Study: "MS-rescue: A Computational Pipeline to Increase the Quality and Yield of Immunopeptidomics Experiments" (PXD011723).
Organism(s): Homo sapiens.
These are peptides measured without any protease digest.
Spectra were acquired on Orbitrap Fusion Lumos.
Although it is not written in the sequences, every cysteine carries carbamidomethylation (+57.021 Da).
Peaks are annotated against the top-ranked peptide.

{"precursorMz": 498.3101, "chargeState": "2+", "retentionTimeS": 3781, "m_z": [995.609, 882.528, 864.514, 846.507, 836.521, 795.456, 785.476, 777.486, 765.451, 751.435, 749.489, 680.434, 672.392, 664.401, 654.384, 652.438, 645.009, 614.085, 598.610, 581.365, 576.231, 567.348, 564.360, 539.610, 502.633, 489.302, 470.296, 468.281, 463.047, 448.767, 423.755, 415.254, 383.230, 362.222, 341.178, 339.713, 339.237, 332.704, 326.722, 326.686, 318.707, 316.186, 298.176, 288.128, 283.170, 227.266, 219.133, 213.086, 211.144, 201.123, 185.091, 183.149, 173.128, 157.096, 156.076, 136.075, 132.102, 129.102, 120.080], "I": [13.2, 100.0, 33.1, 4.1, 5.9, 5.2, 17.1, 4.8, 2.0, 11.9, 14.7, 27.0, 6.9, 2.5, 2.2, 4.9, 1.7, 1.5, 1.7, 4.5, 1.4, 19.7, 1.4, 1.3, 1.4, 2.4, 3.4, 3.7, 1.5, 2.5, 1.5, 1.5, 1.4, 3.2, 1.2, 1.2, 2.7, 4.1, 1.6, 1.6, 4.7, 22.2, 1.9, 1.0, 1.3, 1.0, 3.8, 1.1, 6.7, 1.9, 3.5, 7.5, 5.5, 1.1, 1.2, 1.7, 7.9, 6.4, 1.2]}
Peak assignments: 132.102 -> y1 +L, 219.133 -> y2 +S, 316.186 -> y3 +P, 415.254 -> y4 +V, 672.392 -> y6 +KE, 785.476 -> y7 +I, 882.528 -> y8 +P, 211.144 -> b2 +LP, 581.365 -> b5 +IKE, 680.434 -> b6 +V, 777.486 -> b7 +P, 864.514 -> b8 +S, 201.123 -> y2-H2O, 298.176 -> y3-H2O, 654.384 -> y6-H2O, 846.507 -> b8-H2O, 423.755 -> b8-H2O++, 183.149 -> a2, 652.438 -> a6, 749.489 -> a7, 836.521 -> a8, 489.302 -> p-H2O++, 995.609 -> p, 157.096 -> int. PS-CO, 185.091 -> int. PS, 339.237 -> int. PIK, 468.281 -> int. PIKE, 470.296 -> int. IKEV, 567.348 -> int. PIKEV, 664.401 -> int. PIKEVP
Leading candidate: LPIKEVPSL, probability 99%
PTMs: none
Backbone bonds with an ion: 7 of 8
Organism: Homo sapiens
Precursor neutral mass: 994.606 Da
Stretches of unproven order: K4-E5